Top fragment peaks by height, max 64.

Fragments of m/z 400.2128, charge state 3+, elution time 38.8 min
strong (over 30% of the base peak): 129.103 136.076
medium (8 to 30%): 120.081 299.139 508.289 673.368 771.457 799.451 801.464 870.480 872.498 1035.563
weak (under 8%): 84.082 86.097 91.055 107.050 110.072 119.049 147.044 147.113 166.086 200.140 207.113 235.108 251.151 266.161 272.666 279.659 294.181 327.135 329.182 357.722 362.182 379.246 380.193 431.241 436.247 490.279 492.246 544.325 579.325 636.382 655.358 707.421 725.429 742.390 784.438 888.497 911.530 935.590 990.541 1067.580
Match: YYAKEIHKF
How sure: 0.99
Other possibilities: -
Theoretical neutral mass: 1197.6182 Da
Matched intensity: 71%
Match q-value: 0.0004
From protein: Transforming growth factor beta-3 proprotein (TGFB3, P10600)
Position in protein: 100-108
Assignments: y1 (166.09), y2 (294.18), y3 (431.24), y4 (544.33), y4²⁺ (272.67), y5 (673.37), y6 (801.46), y7 (872.50), y8 (1035.56), b2 (327.14), y5-H2O (655.36), y6-NH3 (784.44), a2 (299.14), int. AK (200.14), int. YA-CO (207.11), int. YA (235.11), int. IH (251.15), int. HK (266.16), int. AKE (329.18), int. EIH-H2O (362.18), int. IHK (379.25), int. EIH (380.19), int. YAKE (492.25), int. KEIH (508.29), immonium K-NH3 (84.08), immonium L/I (86.10), immonium H (110.07), immonium F (120.08), immonium Y (136.08)

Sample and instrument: organism=Homo sapiens. Sample details: material: lung tumor tissue; clinical group: non-small cell lung carcinoma; extract: MHC class I immunoprecipitation (W6/32), eluted peptides. The workflow contained no protease digestion step. The mass spectrometer was orbitrap.